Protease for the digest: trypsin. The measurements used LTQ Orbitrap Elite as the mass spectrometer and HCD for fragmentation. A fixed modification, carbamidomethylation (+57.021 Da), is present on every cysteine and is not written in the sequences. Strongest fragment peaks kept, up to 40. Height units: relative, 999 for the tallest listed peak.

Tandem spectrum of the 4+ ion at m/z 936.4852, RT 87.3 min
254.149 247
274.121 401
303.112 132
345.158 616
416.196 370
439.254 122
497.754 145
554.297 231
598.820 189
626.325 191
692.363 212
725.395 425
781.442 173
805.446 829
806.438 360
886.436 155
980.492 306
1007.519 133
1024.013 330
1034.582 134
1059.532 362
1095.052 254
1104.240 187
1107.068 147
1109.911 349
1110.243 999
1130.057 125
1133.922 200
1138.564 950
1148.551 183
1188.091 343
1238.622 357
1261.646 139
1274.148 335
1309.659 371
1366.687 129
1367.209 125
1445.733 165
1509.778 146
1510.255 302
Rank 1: LCAAPLVEGTLAATVSAASGADIDKVIFDAM[Oxidation]HALEAK, probability 0.90
PTMs: oxidation on M31
Elemental formula: C163H268N42O54S2
Monoisotopic mass: 3741.8957 Da
Error: +4.3 ppm
Bonds covered: 17 of 36
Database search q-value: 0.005
Precursor neutral mass: 3741.912 Da
Order taken from the database: L1-C2, P5-L6, E8-L11, G20-V26, F28-D29, A30-K37
Annotated peaks: 274.121 [b2] | 303.112 [int(CAA)] | 345.158 [b3] | 416.196 [b4] | 439.254 [int(PLVE)] | 626.325 [b6] | 725.395 [b7] | 886.436 [y8] | 980.492 [y18^2] | 1024.013 [y19^2] | 1059.532 [y20^2] | 1095.052 [y21^2] | 1109.911 [y33^3] | 1110.243 [y33^3 13C] | 1130.057 [y22-NH3^2] | 1138.564 [y22^2] | 1148.551 [y10] | 1188.091 [y23^2] | 1238.622 [y24^2] | 1261.646 [y11] | 1274.148 [y25^2] | 1309.659 [y26^2] | 1509.778 [y30^2]